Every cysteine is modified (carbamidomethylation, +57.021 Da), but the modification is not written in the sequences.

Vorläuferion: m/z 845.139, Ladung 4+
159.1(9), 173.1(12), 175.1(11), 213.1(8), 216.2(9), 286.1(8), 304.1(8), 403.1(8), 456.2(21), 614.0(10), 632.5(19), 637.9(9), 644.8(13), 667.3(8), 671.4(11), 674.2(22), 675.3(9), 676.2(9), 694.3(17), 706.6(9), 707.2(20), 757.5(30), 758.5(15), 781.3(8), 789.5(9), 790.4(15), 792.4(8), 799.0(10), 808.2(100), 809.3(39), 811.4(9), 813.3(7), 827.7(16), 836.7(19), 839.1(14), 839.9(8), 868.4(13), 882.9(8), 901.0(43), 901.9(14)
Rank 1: SLAAHTLNPDQDVSQWTTADNDEGHGSNQLR (90%)
PTMs: none
Molecular formula: C139H213N45O54
Theoretical neutral mass: 3376.5305 Da
Bonds covered: 10 of 30
Peak labels:
159.1(9) immonium W, 173.1(12) a2, 175.1(11) y1, 213.1(8) ?, 216.2(9) ?, 286.1(8) ?, 304.1(8) ?, 403.1(8) ?, 456.2(21) ?, 614.0(10) ?, 632.5(19) b12^2, 637.9(9) ?, 644.8(13) ?, 667.3(8) ?, 671.4(11) y12^2, 674.2(22) y6, 675.3(9) y6 isotope, 676.2(9) ?, 694.3(17) b7, 706.6(9) ?, 707.2(20) ?, 757.5(30) y14^2, 758.5(15) ?, 781.3(8) ?, 789.5(9) b15^2, 790.4(15) b8-H2O, 792.4(8) ?, 799.0(10) ?, 808.2(100) y15^2, 809.3(39) ?, 811.4(9) y7, 813.3(7) ?, 827.7(16) ?, 836.7(19) ?, 839.1(14) ?, 839.9(8) ?, 868.4(13) y8, 882.9(8) b16^2, 901.0(43) y16^2, 901.9(14) ?

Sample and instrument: Material from Mus musculus was analysed. Experimental condition: material: foetal testis; time: embryonic day 16.5; genotype: Spocd1 HA-tagged (Spocd1HA/+); treatment: benzonase; extract: anti-HA immunoprecipitation. Enzyme: trypsin. Run on Orbitrap Fusion Lumos, fragmented with HCD. Fragment masses are of low resolution, good to about 0.5 m/z.